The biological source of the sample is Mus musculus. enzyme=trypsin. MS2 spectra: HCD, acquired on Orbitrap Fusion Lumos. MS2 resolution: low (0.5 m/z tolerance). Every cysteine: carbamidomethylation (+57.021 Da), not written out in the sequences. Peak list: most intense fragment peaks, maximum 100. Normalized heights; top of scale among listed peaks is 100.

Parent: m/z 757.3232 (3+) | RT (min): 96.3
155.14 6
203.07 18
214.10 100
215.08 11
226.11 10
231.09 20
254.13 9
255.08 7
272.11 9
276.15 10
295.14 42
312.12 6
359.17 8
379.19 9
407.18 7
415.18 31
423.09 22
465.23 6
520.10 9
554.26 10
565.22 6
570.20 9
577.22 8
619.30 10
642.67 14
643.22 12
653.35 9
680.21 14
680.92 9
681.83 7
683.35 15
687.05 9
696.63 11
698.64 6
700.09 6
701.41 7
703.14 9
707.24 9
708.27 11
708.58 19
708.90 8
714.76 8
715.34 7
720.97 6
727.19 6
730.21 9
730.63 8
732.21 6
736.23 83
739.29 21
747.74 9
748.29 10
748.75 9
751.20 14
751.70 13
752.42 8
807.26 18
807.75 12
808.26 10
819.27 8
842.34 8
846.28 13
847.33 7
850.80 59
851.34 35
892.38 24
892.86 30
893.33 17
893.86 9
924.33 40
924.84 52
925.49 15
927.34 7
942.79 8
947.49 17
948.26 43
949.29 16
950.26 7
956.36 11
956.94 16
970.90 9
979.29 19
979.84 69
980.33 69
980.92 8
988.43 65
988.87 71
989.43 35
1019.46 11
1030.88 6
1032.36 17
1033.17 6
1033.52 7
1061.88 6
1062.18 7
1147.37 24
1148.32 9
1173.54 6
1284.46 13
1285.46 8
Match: FM[Oxidation]QFSSLEHDGEYYM[Oxidation]TPR (0.99)
Chemical formula: C100H140N24O33S2 | Cleavages seen: 13 of 17 | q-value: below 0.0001 | From protein: Calcium uptake protein 2, mitochondrial (Micu2, Q8CD10) | Position in protein: 87-104 | Protein's organism: Mus musculus | Precursor neutral mass: 2268.948 Da | Stretches of unproven order: S6-L7, G11-E12, M15-T16, P17-R18
Identified fragments: 254.13 = y2-H2O, 272.11 = y2, 295.14 = b2, 423.09 = b3, 520.10 = y4, 565.22 = y9-H2O²⁺, 570.20 = b4, 642.67 = y10²⁺, 683.35 = y5, 707.24 = y11²⁺, 727.19 = b6-NH3, 807.26 = y13²⁺, 846.28 = y6, 847.33 = y6 iso1, 850.80 = y14²⁺, 924.84 = y15²⁺, 988.87 = y16²⁺, 1032.36 = y8, 1033.17 = y8 iso1, 1062.18 = y17²⁺, 1147.37 = y9, 1148.32 = y9 iso1, 1284.46 = y10, 1285.46 = y10 iso1